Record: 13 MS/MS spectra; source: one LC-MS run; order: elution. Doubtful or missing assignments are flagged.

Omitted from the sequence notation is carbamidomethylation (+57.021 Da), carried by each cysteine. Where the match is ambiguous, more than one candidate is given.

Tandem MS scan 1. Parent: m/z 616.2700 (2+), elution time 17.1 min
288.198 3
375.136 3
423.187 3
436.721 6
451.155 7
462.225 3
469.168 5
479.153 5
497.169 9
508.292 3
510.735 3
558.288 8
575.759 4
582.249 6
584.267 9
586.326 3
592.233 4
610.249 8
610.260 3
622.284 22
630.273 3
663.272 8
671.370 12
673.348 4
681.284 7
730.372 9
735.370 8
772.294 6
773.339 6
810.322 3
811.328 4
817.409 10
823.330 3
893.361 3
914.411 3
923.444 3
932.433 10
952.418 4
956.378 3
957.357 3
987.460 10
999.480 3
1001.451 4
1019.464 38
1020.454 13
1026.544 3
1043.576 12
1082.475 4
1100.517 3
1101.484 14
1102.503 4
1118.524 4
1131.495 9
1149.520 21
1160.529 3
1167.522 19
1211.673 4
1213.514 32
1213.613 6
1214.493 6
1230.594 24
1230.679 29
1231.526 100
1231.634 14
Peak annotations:
m/z 423.19: y3 +M[Oxidation]Q[Deamidated]K
m/z 622.28: y5 +AQ
m/z 735.37: y6 +L
m/z 436.72: y7^2 +H
m/z 987.46: y8 +D
m/z 1102.50: y9 +D
m/z 497.17: b4
m/z 610.25: b5 +L
m/z 681.28: b6 +A
m/z 956.38: b8 +QM[Oxidation]
m/z 558.29: y5-64
m/z 671.37: y6-64
m/z 479.15: b4-18
m/z 592.23: b5-18
m/z 663.27: b6-18
m/z 469.17: a4
m/z 582.25: a5
m/z 584.27: parent-64^2
m/z 1231.53: parent
Potential peptides:
1. EDDHLAQM[Oxidation]Q[Deamidated]K (moderate)
2. EDDHLAQ[Deamidated]M[Oxidation]QK (very weak)
These differ only in where the modification sits.

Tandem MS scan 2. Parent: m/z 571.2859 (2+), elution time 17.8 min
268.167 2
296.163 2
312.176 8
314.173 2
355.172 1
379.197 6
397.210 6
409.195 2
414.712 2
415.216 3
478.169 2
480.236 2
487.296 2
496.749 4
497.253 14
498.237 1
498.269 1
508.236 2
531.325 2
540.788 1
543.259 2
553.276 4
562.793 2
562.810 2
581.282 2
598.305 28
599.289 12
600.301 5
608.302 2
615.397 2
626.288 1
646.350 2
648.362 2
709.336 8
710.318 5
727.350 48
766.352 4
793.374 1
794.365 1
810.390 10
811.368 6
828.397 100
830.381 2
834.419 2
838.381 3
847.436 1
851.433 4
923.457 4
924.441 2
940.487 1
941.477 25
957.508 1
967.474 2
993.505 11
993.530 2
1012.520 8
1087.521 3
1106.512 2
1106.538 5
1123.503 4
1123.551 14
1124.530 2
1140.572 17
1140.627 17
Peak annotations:
m/z 312.18: y2 +HR
m/z 497.25: y4 +AN
m/z 598.31: y5 +T
m/z 727.35: y6 +Q[Deamidated]
m/z 828.40: y7 +T
m/z 941.48: y8 +L
m/z 1012.52: y9 +A
m/z 314.17: b3 +EAL
m/z 415.22: b4 +T
m/z 830.38: b8
m/z 409.20: y3-17
m/z 480.24: y4-17
m/z 581.28: y5-17
m/z 709.34: y6-18
m/z 710.32: y6-17
m/z 355.17: y6-18^2
m/z 810.39: y7-18
m/z 811.37: y7-17
m/z 923.46: y8-18
m/z 924.44: y8-17
m/z 296.16: b3-18
m/z 397.21: b4-18
Potential peptides:
1. EALTQ[Deamidated]TANHR (strong)
Theoretical neutral mass: 1140.5524 Da | Matched intensity: 64% | Protein match: Elongation factor G (fusA, A0A3M7LG00)

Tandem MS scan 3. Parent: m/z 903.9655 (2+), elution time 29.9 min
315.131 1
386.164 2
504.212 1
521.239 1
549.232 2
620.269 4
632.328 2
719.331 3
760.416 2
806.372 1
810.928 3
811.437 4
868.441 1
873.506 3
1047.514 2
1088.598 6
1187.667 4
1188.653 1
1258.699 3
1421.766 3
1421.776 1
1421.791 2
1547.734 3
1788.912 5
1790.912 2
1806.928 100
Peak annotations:
m/z 632.33: y5
m/z 760.42: y6 +K
m/z 873.51: y7 +L
m/z 1088.60: y9 +SQ
m/z 1187.67: y10 +V
m/z 1258.70: y11 +A
m/z 1421.77: y12 +Y
m/z 810.93: y14^2 +QA
m/z 868.44: y15^2 +D
m/z 315.13: b3 +ADQ
m/z 386.16: b4 +A
m/z 549.23: b5 +Y
m/z 620.27: b6 +A
m/z 719.33: b7 +V
m/z 806.37: b8 +S
m/z 1047.51: b10 +QL
m/z 1547.73: b14
m/z 521.24: a5
m/z 1806.93: parent
Potential peptides:
1. ADQAYAVSQLKQ[Deamidated]ENIK (weak)
2. ADQAYAVSQLKQEN[Deamidated]IK (weak)
These differ only in where the modification sits.
Protein match: Teneurin-like YD-shell domain-containing protein (D1632_10710, A0A3M7LBY0)

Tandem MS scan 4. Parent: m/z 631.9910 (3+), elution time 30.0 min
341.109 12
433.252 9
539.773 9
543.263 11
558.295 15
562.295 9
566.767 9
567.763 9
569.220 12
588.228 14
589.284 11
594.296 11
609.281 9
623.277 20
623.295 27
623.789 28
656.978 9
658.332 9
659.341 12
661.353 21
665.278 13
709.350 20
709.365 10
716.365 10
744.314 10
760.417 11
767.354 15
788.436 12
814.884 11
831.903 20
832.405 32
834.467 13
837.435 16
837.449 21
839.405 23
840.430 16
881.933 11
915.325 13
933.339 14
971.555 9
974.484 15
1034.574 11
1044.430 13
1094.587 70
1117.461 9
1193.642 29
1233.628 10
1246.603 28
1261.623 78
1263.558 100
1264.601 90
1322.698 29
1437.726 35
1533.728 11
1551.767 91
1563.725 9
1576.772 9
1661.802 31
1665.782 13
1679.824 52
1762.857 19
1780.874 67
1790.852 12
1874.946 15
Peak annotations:
m/z 709.35: y6
m/z 837.45: y7 +K
m/z 1094.59: y10 +GSI
m/z 1322.70: y12 +Q[Deamidated]V
m/z 1437.73: y13 +D
m/z 1551.77: y14 +N
m/z 1679.82: y15 +Q
m/z 1780.87: y16 +T
m/z 594.30: y16^3
m/z 1661.80: y15-18
m/z 831.90: y15-17^2
m/z 1762.86: y16-18
m/z 881.93: y16-18^2
m/z 658.33: b12-17^2
m/z 832.41: y15-17^2 isotope
Potential peptides:
1. ITQNDQ[Deamidated]VGSIKFENATK (moderate)
2. ITQN[Deamidated]DQVGSIKFENATK (very weak)
3. ITQ[Deamidated]NDQVGSIKFENATK (very weak)
These differ only in where the modification sits.

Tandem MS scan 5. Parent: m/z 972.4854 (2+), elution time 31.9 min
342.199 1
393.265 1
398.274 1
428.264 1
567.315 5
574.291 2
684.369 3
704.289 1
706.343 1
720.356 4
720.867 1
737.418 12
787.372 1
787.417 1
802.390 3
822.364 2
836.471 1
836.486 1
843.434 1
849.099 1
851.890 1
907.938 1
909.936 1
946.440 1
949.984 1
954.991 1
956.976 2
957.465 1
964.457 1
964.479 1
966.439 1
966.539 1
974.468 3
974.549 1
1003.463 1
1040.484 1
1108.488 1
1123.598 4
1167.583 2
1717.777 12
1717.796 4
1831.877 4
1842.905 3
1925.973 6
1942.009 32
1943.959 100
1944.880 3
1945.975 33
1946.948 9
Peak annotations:
m/z 567.32: y4
m/z 737.42: y6 +GL
m/z 836.49: y7 +V
m/z 1123.60: y10 +GTQ[Deamidated]
m/z 720.36: y13^2 +SND
m/z 1717.80: y15 +N[Deamidated]Y
m/z 342.20: b3 +IIN[Deamidated]
m/z 706.34: b6 +YSN
m/z 1108.49: b10
m/z 574.29: b5-18
m/z 1943.96: parent
Potential peptides:
1. IIN[Deamidated]YSNDGTQ[Deamidated]VGLKEYK (strong)
Theoretical neutral mass: 1942.9524 Da | Matched intensity: 48%

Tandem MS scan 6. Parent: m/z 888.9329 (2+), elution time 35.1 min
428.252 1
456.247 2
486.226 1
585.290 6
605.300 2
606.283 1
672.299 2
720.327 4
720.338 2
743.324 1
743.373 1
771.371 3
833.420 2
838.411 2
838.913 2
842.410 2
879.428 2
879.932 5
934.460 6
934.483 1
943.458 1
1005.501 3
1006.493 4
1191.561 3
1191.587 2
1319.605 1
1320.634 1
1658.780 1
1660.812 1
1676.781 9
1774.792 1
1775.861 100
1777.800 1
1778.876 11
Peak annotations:
m/z 605.30: y5
m/z 720.33: y6 +N[Deamidated]
m/z 833.42: y7 +L
m/z 934.46: y8 +T
m/z 1005.50: y9 +A
m/z 1191.59: y10 +W
m/z 1320.63: y11 +E
m/z 1676.78: y15
m/z 838.91: y15^2
m/z 456.25: b5
m/z 585.29: b6 +E
m/z 771.37: b7 +W
m/z 842.41: b8 +A
m/z 943.46: b9 +T
m/z 1658.78: y15-18
m/z 428.25: a5
m/z 743.37: a7
m/z 879.43: parent-18^2
m/z 879.93: parent-17^2
m/z 1775.86: parent
m/z 486.23: internal PTSAE
m/z 672.30: internal PTSAEW
Potential peptides:
1. VPTSAEWATLN[Deamidated]TNNTR as its M+1 isotope (weak)
2. VPTSAEWATLNTNN[Deamidated]TR as its M+1 isotope (very weak)

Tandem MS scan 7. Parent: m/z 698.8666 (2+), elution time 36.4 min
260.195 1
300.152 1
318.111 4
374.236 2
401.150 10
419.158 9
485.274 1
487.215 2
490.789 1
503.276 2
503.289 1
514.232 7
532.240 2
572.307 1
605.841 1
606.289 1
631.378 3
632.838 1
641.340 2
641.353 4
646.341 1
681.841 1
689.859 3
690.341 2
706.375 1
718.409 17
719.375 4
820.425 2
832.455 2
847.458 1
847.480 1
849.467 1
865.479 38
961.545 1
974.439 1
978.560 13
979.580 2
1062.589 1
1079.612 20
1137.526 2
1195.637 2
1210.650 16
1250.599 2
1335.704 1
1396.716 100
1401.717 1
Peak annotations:
m/z 260.20: y2 +LK
m/z 374.24: y3 +N
m/z 503.28: y4 +Q[Deamidated]
m/z 631.38: y5 +K
m/z 718.41: y6 +S
m/z 865.48: y7 +F
m/z 978.56: y8 +I
m/z 1079.61: y9 +T
m/z 1210.65: y10 +M
m/z 641.35: y11^2 +A
m/z 318.11: b3 +DAM
m/z 419.16: b4 +T
m/z 532.24: b5 +I
m/z 1137.53: b10
m/z 1250.60: b11 +L
m/z 485.27: y4-18
m/z 847.46: y7-18
m/z 961.55: y8-17
m/z 1062.59: y9-17
m/z 632.84: y11-17^2
m/z 401.15: b4-18
m/z 514.23: b5-18
m/z 689.86: parent-18^2
m/z 690.34: parent-17^2
m/z 1396.72: parent
Potential peptides:
1. DAMTIFSKQ[Deamidated]NLK (strong)
2. DAMTIFSKQN[Deamidated]LK (very weak)
These differ only in where the modification sits.
Theoretical neutral mass: 1395.7068 Da | Matched intensity: 89% | Protein match: T9SS C-terminal target domain-containing protein (D1632_13610, A0A3M7L9H3)

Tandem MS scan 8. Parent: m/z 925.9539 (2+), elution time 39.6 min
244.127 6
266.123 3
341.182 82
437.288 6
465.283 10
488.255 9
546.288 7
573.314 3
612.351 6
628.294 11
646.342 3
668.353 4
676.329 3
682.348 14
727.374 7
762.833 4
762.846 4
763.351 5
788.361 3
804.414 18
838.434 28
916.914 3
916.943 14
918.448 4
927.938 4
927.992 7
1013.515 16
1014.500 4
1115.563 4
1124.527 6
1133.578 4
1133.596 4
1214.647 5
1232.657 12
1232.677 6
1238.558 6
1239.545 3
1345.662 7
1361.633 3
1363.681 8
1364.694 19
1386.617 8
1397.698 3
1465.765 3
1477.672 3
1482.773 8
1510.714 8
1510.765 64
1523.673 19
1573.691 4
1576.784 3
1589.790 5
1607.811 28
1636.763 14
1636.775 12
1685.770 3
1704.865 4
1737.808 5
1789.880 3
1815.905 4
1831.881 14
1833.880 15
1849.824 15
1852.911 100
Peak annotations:
m/z 546.29: y5
m/z 1124.53: y10
m/z 1239.55: y11 +D
m/z 1386.62: y12 +F
m/z 1523.67: y13 +H
m/z 1636.76: y14 +L
m/z 1737.81: y15 +T
m/z 465.28: b4
m/z 612.35: b5 +F
m/z 727.37: b6 +D
m/z 1477.67: b13
m/z 437.29: a4
m/z 916.94: parent-18^2
Potential peptides:
1. ITLHFDSTNFEGN[Deamidated]VQK (very weak)
2. ITLHFDSTNFEGNVQ[Deamidated]K (very weak)
These differ only in where the modification sits.

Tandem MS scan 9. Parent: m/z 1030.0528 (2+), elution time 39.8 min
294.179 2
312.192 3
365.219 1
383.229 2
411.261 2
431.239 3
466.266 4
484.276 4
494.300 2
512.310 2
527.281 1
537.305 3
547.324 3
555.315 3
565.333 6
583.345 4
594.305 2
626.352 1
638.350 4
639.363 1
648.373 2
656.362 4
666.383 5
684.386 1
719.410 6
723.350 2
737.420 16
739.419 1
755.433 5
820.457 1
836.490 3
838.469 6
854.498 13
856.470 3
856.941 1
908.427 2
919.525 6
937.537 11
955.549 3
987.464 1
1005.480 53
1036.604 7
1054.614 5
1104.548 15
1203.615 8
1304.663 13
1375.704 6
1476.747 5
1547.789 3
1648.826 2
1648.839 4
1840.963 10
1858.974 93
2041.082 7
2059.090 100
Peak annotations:
m/z 294.18: y2 +FK
m/z 431.24: y3 +H
m/z 594.31: y4 +Y
m/z 723.35: y5 +Q[Deamidated]
m/z 908.43: y7 +GQ
m/z 1005.48: y8 +P
m/z 1104.55: y9 +V
m/z 1203.62: y10 +V
m/z 1304.66: y11 +T
m/z 1375.70: y12 +A
m/z 1476.75: y13 +T
m/z 1547.79: y14 +A
m/z 1648.84: y15 +T
m/z 1858.97: y17 +PL
m/z 411.26: b4
m/z 512.31: b5 +T
m/z 583.35: b6 +A
m/z 684.39: b7 +T
m/z 755.43: b8 +A
m/z 856.47: b9 +T
m/z 955.55: b10 +V
m/z 1054.61: b11 +V
m/z 1840.96: y17-18
m/z 494.30: b5-18
m/z 565.33: b6-18
m/z 666.38: b7-18
m/z 737.42: b8-18
m/z 838.47: b9-18
m/z 937.54: b10-18
m/z 1036.60: b11-18
m/z 2059.09: parent
m/z 312.19: internal PLT
m/z 383.23: internal PLTA
m/z 484.28: internal PLTAT
m/z 555.32: internal PLTATA
Potential peptides:
1. TVPLTATATVVPGQQ[Deamidated]YHFK (strong)
2. TVPLTATATVVPGQ[Deamidated]QYHFK (very weak)
These differ only in where the modification sits.
Theoretical neutral mass: 2058.0786 Da | Matched intensity: 86%

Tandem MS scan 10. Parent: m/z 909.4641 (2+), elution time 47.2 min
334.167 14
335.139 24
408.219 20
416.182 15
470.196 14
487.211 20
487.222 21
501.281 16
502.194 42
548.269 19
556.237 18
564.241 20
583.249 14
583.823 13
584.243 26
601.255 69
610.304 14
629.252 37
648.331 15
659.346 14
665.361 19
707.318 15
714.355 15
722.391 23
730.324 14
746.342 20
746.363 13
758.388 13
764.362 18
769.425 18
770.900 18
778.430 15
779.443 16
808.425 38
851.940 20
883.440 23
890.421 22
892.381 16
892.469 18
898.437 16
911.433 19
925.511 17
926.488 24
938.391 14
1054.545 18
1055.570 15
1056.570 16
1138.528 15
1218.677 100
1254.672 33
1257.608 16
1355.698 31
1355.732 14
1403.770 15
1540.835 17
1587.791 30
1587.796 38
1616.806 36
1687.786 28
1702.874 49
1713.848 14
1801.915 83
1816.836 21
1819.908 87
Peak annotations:
m/z 665.36: y5
m/z 778.43: y6 +I
m/z 925.51: y7 +F
m/z 1054.55: y8 +Q[Deamidated]
m/z 1254.67: y10 +TV
m/z 1355.73: y11 +T
m/z 770.90: y13^2 +GQ
m/z 335.14: b3 +NYG
m/z 564.24: b5 +QT
m/z 764.36: b7 +TV
m/z 648.33: y5-17
m/z 746.34: b7-18
Potential peptides:
1. NYGQTTVQ[Deamidated]FIQYINK (moderate)

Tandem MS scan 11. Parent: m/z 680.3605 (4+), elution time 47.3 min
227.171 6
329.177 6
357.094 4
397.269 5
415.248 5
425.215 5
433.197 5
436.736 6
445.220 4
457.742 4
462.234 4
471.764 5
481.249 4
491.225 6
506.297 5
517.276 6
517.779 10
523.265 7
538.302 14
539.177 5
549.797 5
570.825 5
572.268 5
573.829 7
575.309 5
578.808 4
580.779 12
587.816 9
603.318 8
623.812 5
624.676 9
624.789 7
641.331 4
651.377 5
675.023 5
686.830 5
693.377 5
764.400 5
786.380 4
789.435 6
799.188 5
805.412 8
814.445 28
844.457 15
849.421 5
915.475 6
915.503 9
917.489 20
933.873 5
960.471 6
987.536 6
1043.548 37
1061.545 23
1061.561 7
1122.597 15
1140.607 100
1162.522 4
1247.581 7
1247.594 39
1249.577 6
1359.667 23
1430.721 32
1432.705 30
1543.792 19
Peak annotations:
m/z 844.46: y7
m/z 915.50: y8 +A
m/z 623.81: y11^2 +SDE
m/z 1359.67: y12 +I
m/z 1430.72: y13 +A
m/z 1543.79: y14 +L
m/z 641.33: b5
m/z 917.49: b7 +YL
m/z 1061.55: b9 +GS
m/z 587.82: b10^2 +I
m/z 786.38: b6-18
m/z 1043.55: b9-18
m/z 578.81: b10-18^2
Potential peptides:
1. FLHKDYLGSILAISDEAGNKLEQR as its M+1 isotope (strong)
Theoretical neutral mass: 2716.4184 Da | Matched intensity: 29% | Protein match: Teneurin-like YD-shell domain-containing protein (D1632_10710, A0A3M7LBY0)

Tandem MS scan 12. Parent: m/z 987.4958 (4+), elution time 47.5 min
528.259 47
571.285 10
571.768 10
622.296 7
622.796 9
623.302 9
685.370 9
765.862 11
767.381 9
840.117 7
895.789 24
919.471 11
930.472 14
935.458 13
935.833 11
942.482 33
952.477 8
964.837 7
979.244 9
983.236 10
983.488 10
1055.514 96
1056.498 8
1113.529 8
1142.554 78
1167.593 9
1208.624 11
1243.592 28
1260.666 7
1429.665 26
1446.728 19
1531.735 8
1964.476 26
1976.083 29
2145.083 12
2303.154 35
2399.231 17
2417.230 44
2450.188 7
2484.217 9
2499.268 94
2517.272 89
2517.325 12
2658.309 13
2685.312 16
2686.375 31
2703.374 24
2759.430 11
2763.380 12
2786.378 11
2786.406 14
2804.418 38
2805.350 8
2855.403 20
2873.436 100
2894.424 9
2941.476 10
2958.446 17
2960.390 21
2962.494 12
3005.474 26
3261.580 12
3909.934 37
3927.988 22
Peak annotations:
m/z 685.37: y5
m/z 1055.51: y9
m/z 528.26: y9^2
m/z 1142.55: y10 +S
m/z 571.77: y10^2
m/z 1243.59: y11 +T
m/z 622.30: y11^2
m/z 1429.67: y12 +W
m/z 765.86: y13^2 +T
m/z 942.48: b8
m/z 1167.59: b11 +PGA
m/z 2145.08: b21
m/z 2303.15: b23 +AS
m/z 1208.62: b24^2 +I
m/z 2517.27: b25 +T
m/z 2703.37: b26 +W
m/z 2804.42: b27 +T
m/z 935.46: b27^3
m/z 3261.58: b32
m/z 623.30: b5-18
m/z 1446.73: b14-18
m/z 767.38: b15-18^2
m/z 2399.23: b24-17
m/z 2499.27: b25-18
m/z 2685.31: b26-18
m/z 2686.38: b26-17
m/z 2786.41: b27-18
m/z 2873.44: b28-18
m/z 622.80: y11^2 isotope
Potential peptides:
1. LRPCNTTVPGAPTVSGITHNAASITWTSPGDTTYFVR as its M+1 isotope (moderate)
2. LRPCNTTVPGAPTVSGITHN[Deamidated]AASITWTSPGDTTYFVR (very weak)
Deamidation and a 13C precursor both add about 1 Da.
Protein match: T9SS C-terminal target domain-containing protein (D1632_17425, A0A3M7L956)

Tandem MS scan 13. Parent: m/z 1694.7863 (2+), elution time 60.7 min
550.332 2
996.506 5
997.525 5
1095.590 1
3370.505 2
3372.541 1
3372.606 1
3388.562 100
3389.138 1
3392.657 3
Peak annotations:
m/z 550.33: y4
m/z 996.51: y8
m/z 1095.59: y9 +V
m/z 3388.56: parent
Potential peptides:
1. ETQ[Deamidated]NANWTNFYSNIQGFNYVPGYEYVLR (very weak)
2. ETQNANWTNFYSNIQ[Deamidated]GFNYVPGYEYVLR (very weak)
3. ETQNANWTN[Deamidated]FYSNIQGFNYVPGYEYVLR (very weak)
4. ETQNAN[Deamidated]WTNFYSNIQGFNYVPGYEYVLR (very weak)
These differ only in where the modification sits.

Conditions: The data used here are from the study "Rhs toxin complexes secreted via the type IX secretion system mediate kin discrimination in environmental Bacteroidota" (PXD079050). Sample source (organism): Chryseobacterium nematophagum. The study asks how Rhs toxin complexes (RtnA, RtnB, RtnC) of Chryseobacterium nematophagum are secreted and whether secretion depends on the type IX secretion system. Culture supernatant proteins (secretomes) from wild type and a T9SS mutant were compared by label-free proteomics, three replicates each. Sample details: material: culture supernatant (secreted proteins); genotype: wild type; time: overnight culture; extract: TCA precipitation. Cleavage enzyme: trypsin. The mass spectrometer was timsTOF HT.